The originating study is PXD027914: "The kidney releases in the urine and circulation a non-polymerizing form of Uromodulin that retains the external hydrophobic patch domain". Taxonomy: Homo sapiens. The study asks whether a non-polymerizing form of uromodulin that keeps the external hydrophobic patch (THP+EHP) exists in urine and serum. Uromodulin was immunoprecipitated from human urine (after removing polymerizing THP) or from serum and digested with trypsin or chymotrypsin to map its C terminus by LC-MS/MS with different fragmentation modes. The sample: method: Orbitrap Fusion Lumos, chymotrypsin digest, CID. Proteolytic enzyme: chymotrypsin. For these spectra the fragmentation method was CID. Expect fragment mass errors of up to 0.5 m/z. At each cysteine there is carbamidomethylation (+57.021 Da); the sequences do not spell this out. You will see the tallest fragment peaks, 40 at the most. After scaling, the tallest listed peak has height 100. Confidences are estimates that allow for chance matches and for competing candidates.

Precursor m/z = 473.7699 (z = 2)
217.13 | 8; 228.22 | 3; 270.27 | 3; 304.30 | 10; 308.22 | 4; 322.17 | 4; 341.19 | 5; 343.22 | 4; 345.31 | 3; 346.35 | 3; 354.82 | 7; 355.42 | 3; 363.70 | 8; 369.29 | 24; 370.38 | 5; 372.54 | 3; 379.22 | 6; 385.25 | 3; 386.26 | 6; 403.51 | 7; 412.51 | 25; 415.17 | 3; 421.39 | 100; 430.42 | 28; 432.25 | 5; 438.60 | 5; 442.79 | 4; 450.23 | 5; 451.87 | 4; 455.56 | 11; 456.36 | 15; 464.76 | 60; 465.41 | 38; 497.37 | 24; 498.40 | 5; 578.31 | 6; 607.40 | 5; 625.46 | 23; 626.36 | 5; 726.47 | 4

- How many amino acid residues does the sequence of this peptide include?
  8 residues.

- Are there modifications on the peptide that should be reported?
  No, nothing to report.

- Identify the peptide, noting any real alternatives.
  RLVKQTDS
Match probability: 99%

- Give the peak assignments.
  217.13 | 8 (?); 228.22 | 3 (?); 270.27 | 3 (b2); 304.30 | 10 (?); 308.22 | 4 (?); 322.17 | 4 (y3); 341.19 | 5 (?); 343.22 | 4 (?); 345.31 | 3 (?); 346.35 | 3 (?); 354.82 | 7 (?); 355.42 | 3 (?); 363.70 | 8 (?); 369.29 | 24 (b3); 370.38 | 5 (b3 iso1); 372.54 | 3 (?); 379.22 | 6 (?); 385.25 | 3 (?); 386.26 | 6 (?); 403.51 | 7 (?); 412.51 | 25 (?); 415.17 | 3 (?); 421.39 | 100 (b7 2+); 430.42 | 28 (?); 432.25 | 5 (y4-H2O); 438.60 | 5 (?); 442.79 | 4 (?); 450.23 | 5 (y4); 451.87 | 4 (?); 455.56 | 11 (?); 456.36 | 15 (?); 464.76 | 60 (p-H2O 2+); 465.41 | 38 (?); 497.37 | 24 (b4); 498.40 | 5 (b4 iso1); 578.31 | 6 (y5); 607.40 | 5 (b5-H2O); 625.46 | 23 (b5); 626.36 | 5 (b5 iso1); 726.47 | 4 (b6)

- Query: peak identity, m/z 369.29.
  For m/z 369.29, the assignment is b3: the first 3 residues (RLV), charge 1+.